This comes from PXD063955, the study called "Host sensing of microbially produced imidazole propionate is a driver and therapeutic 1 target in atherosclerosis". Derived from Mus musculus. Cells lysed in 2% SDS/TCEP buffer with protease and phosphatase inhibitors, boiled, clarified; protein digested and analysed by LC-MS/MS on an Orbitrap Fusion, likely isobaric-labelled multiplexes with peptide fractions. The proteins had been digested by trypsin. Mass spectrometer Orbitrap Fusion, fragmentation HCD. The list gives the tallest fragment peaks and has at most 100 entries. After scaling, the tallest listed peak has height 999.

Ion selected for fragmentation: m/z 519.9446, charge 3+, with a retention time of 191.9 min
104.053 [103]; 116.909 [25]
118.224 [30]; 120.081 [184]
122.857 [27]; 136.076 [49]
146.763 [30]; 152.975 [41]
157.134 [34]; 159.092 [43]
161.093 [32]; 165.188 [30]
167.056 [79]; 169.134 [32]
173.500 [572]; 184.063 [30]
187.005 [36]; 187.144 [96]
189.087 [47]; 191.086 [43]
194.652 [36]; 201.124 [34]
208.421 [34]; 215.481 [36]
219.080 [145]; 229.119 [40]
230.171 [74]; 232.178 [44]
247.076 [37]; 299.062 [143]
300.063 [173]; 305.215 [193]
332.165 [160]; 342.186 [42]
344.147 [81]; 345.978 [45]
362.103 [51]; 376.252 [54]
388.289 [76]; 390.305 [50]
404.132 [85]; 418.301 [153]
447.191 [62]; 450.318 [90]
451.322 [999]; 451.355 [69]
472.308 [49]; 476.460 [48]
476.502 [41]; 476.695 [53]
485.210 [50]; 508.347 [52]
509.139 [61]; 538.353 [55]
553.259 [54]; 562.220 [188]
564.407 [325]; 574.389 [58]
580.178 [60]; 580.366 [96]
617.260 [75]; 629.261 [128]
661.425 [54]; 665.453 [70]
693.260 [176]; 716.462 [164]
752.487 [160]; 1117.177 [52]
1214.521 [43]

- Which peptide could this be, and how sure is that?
  M(+15.99)ALDDMISTLK(+304.21)
Match probability: 99%

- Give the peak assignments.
  imm M = 104.053 | a2 = 191.086 | b2 = 219.080 | tag ion = 305.215 | b3 = 332.165 | internal LDD = 344.147 | internal DDM = 362.103 | b4 = 447.191 | y1 = 451.322 | b5 = 562.220 | y2 = 564.407 | b6-CH4SO = 629.261 | y3 = 665.453 | b6 = 693.260 | y4 = 752.487

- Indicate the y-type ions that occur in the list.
  y1, y2, y3 and y4.